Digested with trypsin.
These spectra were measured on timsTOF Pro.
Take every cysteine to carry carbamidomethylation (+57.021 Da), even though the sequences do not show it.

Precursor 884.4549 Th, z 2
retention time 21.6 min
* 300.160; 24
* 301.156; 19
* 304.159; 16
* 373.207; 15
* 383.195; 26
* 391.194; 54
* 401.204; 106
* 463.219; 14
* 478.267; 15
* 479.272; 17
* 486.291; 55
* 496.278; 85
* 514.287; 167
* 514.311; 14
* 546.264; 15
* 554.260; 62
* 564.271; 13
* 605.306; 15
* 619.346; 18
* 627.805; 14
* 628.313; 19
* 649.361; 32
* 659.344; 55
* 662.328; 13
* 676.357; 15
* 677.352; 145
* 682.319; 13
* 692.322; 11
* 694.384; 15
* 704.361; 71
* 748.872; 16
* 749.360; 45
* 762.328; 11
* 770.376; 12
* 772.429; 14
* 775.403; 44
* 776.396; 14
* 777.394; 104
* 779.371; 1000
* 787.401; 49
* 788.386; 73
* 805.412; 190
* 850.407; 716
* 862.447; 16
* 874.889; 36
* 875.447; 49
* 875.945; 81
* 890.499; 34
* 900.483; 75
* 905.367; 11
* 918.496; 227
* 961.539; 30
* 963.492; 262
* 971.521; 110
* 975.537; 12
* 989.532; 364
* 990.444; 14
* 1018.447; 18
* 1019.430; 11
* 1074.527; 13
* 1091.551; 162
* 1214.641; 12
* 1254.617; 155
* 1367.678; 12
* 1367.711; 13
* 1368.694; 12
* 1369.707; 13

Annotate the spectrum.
{"304.16": "y2", "391.19": "y3", "554.26": "y4", "682.32": "y5", "779.37": "y6", "850.41": "y7", "963.49": "y8", "1091.55": "y9", "1254.62": "y10", "627.81": "y10(2+)", "1367.71": "y11", "748.87": "y12(2+)", "401.20": "b4", "514.29": "b5", "677.35": "b6", "805.41": "b7", "918.50": "b8", "989.53": "b9", "1214.64": "b11", "1074.53": "y9-NH3", "383.20": "b4-H2O", "496.28": "b5-H2O", "659.34": "b6-H2O", "787.40": "b7-H2O", "788.39": "b7-NH3", "900.48": "b8-H2O", "971.52": "b9-H2O", "373.21": "a4", "486.29": "a5", "649.36": "a6", "890.50": "a8", "961.54": "a9", "875.45": "precursor-H2O(2+)", "875.95": "precursor-NH3(2+)", "463.22": "int GEIY"}

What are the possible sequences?
TLGEIYQLAPQYSER [very strong, 99%]